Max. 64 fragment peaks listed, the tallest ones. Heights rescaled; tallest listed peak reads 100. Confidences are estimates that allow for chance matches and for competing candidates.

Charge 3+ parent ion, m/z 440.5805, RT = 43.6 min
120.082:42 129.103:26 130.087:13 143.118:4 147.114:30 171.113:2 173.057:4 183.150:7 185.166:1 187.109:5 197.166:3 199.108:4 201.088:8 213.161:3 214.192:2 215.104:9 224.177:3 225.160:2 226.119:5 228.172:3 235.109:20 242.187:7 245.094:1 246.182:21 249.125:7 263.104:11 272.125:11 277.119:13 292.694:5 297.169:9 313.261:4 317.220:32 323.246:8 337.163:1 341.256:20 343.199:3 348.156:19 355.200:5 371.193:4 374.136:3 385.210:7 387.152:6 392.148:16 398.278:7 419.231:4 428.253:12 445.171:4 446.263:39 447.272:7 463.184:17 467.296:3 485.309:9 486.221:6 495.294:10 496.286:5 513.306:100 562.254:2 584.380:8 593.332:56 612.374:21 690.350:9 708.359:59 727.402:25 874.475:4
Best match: KLVGDVDFEAVK (99%)
Molecular formula: C60H98N14O19
Mass error: +4.8 ppm
Intensity explained: 93%
Bonds covered: 10 of 11
Protein's organism: Homo sapiens
Observed mass: 1318.720 Da
Order not shown by the fragments: K1-L2
Peak annotations: 513.31 b5, 708.36 y6, 593.33 y5, 120.08 imm. F, 446.26 y4, 317.22 y3, 147.11 y1, 129.10 y1-H2O, 727.40 b7, 612.37 b6, 246.18 y2, 235.11 internal DF-CO, 341.26 b3, 348.16 internal FEA, 463.18 internal DFEA, 392.15 internal DFE, 277.12 internal FE, 130.09 y1-NH3, 428.25 y4-H2O, 272.13 internal VGD, 263.10 internal DF, 495.29 b5-H2O, 215.10 internal DV, 690.35 y6-H2O, 485.31 a5, 297.17 y5++, 201.09 internal EA, 323.25 b3-H2O, 584.38 a6, 385.21 internal LVGD, 249.13 internal FE-CO, 242.19 b2, 398.28 b4, 387.15 internal GDVD, 187.11 internal DV-CO, 355.20 b7-H2O++, 173.06 internal GD, 143.12 internal AV-CO, 371.19 internal VGDV, 313.26 a3, 874.48 b8, 224.18 b2-H2O, 213.16 internal LV, 228.17 y2-H2O, 374.14 internal DFE-H2O, 171.11 internal AV, 214.19 a2, 225.16 b2-NH3, 185.17 internal LV-CO

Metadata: The sample was obtained from Homo sapiens. How were the ions fragmented? By HCD.